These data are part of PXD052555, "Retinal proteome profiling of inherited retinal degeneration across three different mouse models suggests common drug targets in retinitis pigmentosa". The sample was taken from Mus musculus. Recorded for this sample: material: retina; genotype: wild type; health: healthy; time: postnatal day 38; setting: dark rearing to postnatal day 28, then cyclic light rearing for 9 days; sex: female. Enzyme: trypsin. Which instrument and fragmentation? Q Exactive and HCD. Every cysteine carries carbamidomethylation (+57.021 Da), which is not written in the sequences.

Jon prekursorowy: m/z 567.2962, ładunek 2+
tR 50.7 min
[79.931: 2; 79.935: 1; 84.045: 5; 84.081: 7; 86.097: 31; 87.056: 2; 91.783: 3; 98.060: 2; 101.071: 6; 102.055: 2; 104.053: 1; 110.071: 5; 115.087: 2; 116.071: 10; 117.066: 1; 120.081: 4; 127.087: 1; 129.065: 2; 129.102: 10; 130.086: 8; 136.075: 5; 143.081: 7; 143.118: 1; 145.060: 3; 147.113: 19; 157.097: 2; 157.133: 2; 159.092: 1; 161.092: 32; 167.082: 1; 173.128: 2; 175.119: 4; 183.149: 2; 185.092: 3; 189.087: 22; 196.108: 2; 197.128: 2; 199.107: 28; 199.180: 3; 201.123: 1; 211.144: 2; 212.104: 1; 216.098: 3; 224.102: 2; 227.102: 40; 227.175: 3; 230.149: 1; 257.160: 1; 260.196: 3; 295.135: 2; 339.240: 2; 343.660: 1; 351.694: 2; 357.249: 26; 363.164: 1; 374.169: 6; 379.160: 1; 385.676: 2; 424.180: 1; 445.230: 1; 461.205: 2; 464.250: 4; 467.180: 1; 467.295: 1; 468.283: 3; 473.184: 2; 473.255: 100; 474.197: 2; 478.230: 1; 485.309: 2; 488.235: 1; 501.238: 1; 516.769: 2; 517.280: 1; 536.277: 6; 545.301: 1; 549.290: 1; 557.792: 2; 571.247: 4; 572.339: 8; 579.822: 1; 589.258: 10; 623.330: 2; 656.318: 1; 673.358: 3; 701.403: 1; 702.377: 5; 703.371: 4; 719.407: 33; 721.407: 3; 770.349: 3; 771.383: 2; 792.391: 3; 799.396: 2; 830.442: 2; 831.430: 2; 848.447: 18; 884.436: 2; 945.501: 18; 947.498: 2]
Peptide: TSPEFSQPLK
ID confidence: 99%
Precursor error: +1.2 ppm
Bond coverage: 9 of 9
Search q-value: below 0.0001
Observed mass: 1132.578 Da
Residues the ladder does not order: none
Ions assigned: 147.113 is y1; 260.196 is y2; 357.249 is y3; 485.309 is y4; 572.339 is y5; 719.407 is y6; 848.447 is y7; 945.501 is y8; 473.255 is y8++; 516.769 is y9++; 189.087 is b2; 129.102 is y1-H2O; 130.086 is y1-NH3; 339.240 is y3-H2O; 467.295 is y4-H2O; 468.283 is y4-NH3; 701.403 is y6-H2O; 702.377 is y6-NH3; 351.694 is y6-NH3++; 830.442 is y7-H2O; 831.430 is y7-NH3; 464.250 is y8-H2O++; 161.092 is a2; 157.097 is int(SP-CO); 167.082 is int(SP-H2O); 183.149 is int(PL-CO); 185.092 is int(SP); 199.107 is int(PE-CO); 211.144 is int(PL); 216.098 is int(SQ); 227.102 is int(PE); 363.164 is int(FSQ); 374.169 is int(PEF); 461.205 is int(SPEF); 589.258 is int(PEFSQ); 84.045 is imm E-H2O; 84.081 is imm K-NH3; 86.097 is imm L/I; 101.071 is imm Q; 102.055 is imm E; 120.081 is imm F